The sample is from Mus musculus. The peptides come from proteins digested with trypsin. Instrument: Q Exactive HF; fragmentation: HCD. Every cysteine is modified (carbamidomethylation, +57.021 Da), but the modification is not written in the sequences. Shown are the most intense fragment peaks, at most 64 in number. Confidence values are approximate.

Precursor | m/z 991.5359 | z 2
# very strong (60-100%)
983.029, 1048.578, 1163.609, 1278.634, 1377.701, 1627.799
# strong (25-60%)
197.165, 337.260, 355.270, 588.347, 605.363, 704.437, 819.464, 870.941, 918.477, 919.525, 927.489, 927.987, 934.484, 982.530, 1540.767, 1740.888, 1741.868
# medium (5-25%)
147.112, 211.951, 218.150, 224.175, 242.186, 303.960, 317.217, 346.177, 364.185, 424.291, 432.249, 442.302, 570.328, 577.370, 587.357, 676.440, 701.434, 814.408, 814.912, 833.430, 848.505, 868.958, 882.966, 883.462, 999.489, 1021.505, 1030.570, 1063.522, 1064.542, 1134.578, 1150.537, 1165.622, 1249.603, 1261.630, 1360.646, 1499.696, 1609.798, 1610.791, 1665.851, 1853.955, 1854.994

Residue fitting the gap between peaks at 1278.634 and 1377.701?
gap=99.067; residue=valine (V); residue mass=99.068

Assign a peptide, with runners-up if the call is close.
KLLSYVDDEAFIRDVAK, probability 0.99

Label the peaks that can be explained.
y14 at 1627.799, y11 at 1278.634, y12 at 1377.701, y9 at 1048.578, y10 at 1163.609, prec-NH3++ at 983.029, y13 at 1540.767, y16++ iso1 at 927.987, y8 at 919.525, y15++ at 870.941, y16++ at 927.489, y15 at 1740.888, prec-H2O++ at 982.530, b7 at 819.464, b8 at 934.484, b3-H2O at 337.260, b6 at 704.437, b3 at 355.270, b16++ at 918.477, y5 at 588.347, b5 at 605.363, y16 at 1853.955, b15++ iso1 at 883.462, b14++ at 833.430, y7 at 848.505, y3 at 317.217, b4 at 442.302, y6 at 701.434, y1 at 147.112, y2 at 218.150, y11-NH3 at 1261.630, b4-H2O at 424.291, b5-H2O at 587.357, y14++ iso1 at 814.912, y4 at 432.249, a5 at 577.370, b15++ at 882.966, b10 at 1134.578, a6 at 676.440, b2 at 242.186, b14 at 1665.851, b9 at 1063.522, b2-H2O at 224.175, y14-NH3 at 1610.791, y5-H2O at 570.328, y14++ at 814.408, y9-H2O at 1030.570, y14-H2O at 1609.798, LSY internal at 364.185, LSY-H2O internal at 346.177

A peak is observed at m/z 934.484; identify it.
The peak at m/z 934.484 belongs to b8, i.e. the first 8 residues (KLLSYVDD), charge 1+.

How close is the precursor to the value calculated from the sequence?
The mass error is +2.6 ppm, as the calculated m/z is 991.5333.